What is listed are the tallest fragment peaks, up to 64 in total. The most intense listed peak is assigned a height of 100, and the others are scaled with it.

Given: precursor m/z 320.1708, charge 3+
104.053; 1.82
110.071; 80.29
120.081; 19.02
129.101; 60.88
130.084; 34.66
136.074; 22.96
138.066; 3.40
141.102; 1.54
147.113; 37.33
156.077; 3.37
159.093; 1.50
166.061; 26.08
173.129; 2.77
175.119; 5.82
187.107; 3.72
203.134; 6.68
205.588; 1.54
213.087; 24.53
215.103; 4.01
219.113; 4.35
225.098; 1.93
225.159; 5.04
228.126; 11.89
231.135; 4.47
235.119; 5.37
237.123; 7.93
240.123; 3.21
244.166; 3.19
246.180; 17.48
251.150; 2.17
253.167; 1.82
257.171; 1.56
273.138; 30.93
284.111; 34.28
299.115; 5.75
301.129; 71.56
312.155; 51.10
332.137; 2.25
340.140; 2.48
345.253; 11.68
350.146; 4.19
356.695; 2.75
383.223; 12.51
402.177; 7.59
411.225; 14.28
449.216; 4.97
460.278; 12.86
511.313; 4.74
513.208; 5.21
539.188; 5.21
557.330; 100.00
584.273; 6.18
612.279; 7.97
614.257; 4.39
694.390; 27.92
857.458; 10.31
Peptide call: TYHPDVVK
Confidence in the match: near certain, 99%
Formula: C44H67N11O13
Theoretical neutral mass: 957.4920 Da
Intensity explained: 74%
Backbone bonds with an ion: 7 of 7
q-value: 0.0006
Termini: one end was not made by the enzyme
Order not fixed by the main ion series: none
Ion assignments:
104.053; 1.82 <unassigned>
110.071; 80.29 <H immonium>
120.081; 19.02 <unassigned>
129.101; 60.88 <y1-H2O>
130.084; 34.66 <y1-NH3>
136.074; 22.96 <Y immonium>
138.066; 3.40 <unassigned>
141.102; 1.54 <unassigned>
147.113; 37.33 <y1>
156.077; 3.37 <unassigned>
159.093; 1.50 <unassigned>
166.061; 26.08 <unassigned>
173.129; 2.77 <y3^2>
175.119; 5.82 <unassigned>
187.107; 3.72 <internal DV-CO>
203.134; 6.68 <unassigned>
205.588; 1.54 <unassigned>
213.087; 24.53 <internal PD>
215.103; 4.01 <internal DV>
219.113; 4.35 <unassigned>
225.098; 1.93 <unassigned>
225.159; 5.04 <unassigned>
228.126; 11.89 <unassigned>
231.135; 4.47 <unassigned>
235.119; 5.37 <internal HP>
237.123; 7.93 <a2>
240.123; 3.21 <unassigned>
244.166; 3.19 <unassigned>
246.180; 17.48 <y2>
251.150; 2.17 <unassigned>
253.167; 1.82 <unassigned>
257.171; 1.56 <unassigned>
273.138; 30.93 <unassigned>
284.111; 34.28 <unassigned>
299.115; 5.75 <unassigned>
301.129; 71.56 <internal YH>
312.155; 51.10 <internal PDV>
332.137; 2.25 <unassigned>
340.140; 2.48 <unassigned>
345.253; 11.68 <y3>
350.146; 4.19 <internal HPD>
356.695; 2.75 <unassigned>
383.223; 12.51 <unassigned>
402.177; 7.59 <b3>
411.225; 14.28 <internal PDVV>
449.216; 4.97 <internal HPDV>
460.278; 12.86 <y4>
511.313; 4.74 <unassigned>
513.208; 5.21 <internal YHPD>
539.188; 5.21 <unassigned>
557.330; 100.00 <y5>
584.273; 6.18 <unassigned>
612.279; 7.97 <unassigned>
614.257; 4.39 <b5>
694.390; 27.92 <y6>
857.458; 10.31 <y7>

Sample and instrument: The enzyme used for digestion was trypsin.